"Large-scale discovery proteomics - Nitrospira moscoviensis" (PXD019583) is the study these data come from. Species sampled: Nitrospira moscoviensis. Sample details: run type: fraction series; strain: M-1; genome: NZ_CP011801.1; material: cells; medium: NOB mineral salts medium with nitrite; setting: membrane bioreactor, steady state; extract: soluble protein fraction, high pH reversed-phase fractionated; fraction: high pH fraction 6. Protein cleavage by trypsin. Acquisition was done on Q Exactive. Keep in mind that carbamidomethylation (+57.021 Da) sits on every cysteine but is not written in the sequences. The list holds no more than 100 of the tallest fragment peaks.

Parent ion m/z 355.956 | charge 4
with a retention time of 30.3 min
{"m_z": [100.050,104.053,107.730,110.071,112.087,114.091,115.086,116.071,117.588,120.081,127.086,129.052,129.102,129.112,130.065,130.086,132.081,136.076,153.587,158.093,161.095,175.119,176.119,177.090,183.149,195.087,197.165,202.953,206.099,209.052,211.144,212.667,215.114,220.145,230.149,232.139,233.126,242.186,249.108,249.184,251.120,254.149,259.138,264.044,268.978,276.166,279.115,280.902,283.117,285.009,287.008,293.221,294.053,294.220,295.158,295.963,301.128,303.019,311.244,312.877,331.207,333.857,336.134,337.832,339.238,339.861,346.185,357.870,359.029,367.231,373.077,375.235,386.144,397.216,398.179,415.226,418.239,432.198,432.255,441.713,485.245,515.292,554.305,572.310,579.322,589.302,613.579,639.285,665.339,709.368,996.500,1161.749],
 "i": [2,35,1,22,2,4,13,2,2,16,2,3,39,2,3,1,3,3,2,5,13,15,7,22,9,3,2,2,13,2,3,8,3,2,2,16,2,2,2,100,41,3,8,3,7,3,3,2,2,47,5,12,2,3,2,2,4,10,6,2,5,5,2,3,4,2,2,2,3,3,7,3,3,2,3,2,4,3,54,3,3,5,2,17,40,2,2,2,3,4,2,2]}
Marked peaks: Imm-H 110.071, Imm-R-NH3 112.087, Imm-R 129.112, Imm-Y 136.076, y1-NH3 158.093, y1 175.119, y2-NH3 215.114, y2 232.139, b2 242.186, a3 311.244, y3 331.207, b3 339.238, y7-H2O 2+ 346.185, y4 418.239, y9 2+ 485.245, y5 515.292, y6-H2O 554.305, y6 572.310, y7 709.368
Shortlist:
1. LKPLPYHGPSVGR [99%]
PTMs: none
Formula: C66H105N19O16
Calculated mass: 1419.7987 Da
Share of listed intensity explained: 16%
Observed mass: 1419.795 Da